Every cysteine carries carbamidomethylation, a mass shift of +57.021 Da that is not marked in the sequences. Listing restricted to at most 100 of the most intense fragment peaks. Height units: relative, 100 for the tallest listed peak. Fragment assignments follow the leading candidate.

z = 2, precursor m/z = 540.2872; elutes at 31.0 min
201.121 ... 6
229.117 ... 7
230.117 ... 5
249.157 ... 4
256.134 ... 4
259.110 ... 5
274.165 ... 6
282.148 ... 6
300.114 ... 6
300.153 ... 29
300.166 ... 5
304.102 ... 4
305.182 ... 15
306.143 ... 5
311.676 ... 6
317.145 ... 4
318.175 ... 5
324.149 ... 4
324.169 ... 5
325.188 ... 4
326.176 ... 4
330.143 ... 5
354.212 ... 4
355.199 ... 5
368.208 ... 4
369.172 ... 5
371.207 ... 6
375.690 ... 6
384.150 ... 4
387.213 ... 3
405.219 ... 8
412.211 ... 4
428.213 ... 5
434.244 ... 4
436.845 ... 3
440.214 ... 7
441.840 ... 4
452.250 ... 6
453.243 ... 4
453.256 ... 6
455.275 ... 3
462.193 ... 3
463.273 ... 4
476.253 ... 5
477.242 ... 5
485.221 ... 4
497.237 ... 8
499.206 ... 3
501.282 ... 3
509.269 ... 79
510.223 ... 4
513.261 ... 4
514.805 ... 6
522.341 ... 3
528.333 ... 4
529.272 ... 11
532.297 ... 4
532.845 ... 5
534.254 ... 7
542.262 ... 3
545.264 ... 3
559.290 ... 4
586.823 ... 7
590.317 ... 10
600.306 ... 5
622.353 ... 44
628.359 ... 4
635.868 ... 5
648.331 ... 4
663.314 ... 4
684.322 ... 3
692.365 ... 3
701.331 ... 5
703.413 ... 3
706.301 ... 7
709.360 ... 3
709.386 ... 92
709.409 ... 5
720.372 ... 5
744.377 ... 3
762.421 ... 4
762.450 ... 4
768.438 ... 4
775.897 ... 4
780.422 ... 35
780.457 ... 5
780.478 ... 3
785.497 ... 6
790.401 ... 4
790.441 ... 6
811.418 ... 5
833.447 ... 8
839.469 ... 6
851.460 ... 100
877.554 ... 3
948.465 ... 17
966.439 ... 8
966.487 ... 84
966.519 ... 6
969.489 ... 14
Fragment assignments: y3 +TGK at 305.182 | y4 +F at 452.250 | y5 +G at 509.269 | y6 +L at 622.353 | y6^2+ at 311.676 | y7 +S at 709.386 | y7^2+ at 355.199 | y8 +A at 780.422 | y9 +A at 851.460 | y10 +D at 966.487 | b2 +ID at 229.117 | b3 +A at 300.153 | y4-H2O at 434.244 | y7-NH3 at 692.365 | y8-H2O at 762.421 | y9-H2O at 833.447 | y10-H2O at 948.465 | b3-H2O at 282.148 | b5-H2O at 440.214 | a2 at 201.121 | int. GFT at 306.143
Best match: IDAASLGFTGK
Probability: 99%
Could also be: n/a
Modifications: none | Monoisotopic mass: 1078.5659 Da | Mass error: -5.6 ppm | Intensity explained: 59% | Cleavages seen: 8 of 10 | Protein match: TonB-dependent receptor (CCNA_00858, A0A0H3C6P3) | Observed mass: 1078.560 Da | Order taken from the database: T9-K11

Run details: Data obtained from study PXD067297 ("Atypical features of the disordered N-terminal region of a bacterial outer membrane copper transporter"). The biological source of the sample is Caulobacter vibrioides NA1000. Experimental condition: strain: NA1000; medium: PYE. Peptides were produced with trypsin as the protease. The mass spectrometer was timsTOF Pro.